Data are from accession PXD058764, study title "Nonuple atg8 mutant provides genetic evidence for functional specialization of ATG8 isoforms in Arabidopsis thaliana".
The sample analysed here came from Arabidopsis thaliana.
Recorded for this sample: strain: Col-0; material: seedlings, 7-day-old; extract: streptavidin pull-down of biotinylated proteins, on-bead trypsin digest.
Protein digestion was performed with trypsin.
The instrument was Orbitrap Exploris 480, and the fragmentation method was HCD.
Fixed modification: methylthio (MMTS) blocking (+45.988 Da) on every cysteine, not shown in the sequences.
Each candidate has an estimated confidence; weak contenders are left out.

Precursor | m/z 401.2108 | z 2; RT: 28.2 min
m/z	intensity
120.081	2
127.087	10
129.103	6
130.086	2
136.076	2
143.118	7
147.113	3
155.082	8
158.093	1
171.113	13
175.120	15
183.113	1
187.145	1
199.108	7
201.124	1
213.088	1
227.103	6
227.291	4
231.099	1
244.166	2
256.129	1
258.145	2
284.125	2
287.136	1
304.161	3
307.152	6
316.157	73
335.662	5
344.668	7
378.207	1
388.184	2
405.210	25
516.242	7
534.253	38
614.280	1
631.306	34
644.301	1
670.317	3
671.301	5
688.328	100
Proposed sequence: IGPETER
Reliability: 0.90
Modifications: none
Calculated monoisotopic mass: 800.4028 Da
Precursor error: +5.3 ppm
Explained intensity: 93%
Bond coverage: 6 of 6
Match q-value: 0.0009
Neutral mass: 800.407 Da
Stretches of unproven order: none
Assigned peaks:
y1	175.120
y2	304.161
y3	405.210
y4	534.253
y5	631.306
y5^2	316.157
y6	688.328
y6^2	344.668
b2	171.113
y1-NH3	158.093
y2-NH3	287.136
y3-NH3	388.184
y4-H2O	516.242
y5-NH3	614.280
y5-H2O^2	307.152
y6-H2O	670.317
y6-NH3	671.301
y6-H2O^2	335.662
a2	143.118
internal GP-CO	127.087
internal GP	155.082
internal PE-CO	199.108
internal ET-H2O	213.088
internal PE	227.103
internal ET	231.099
internal GPE	284.125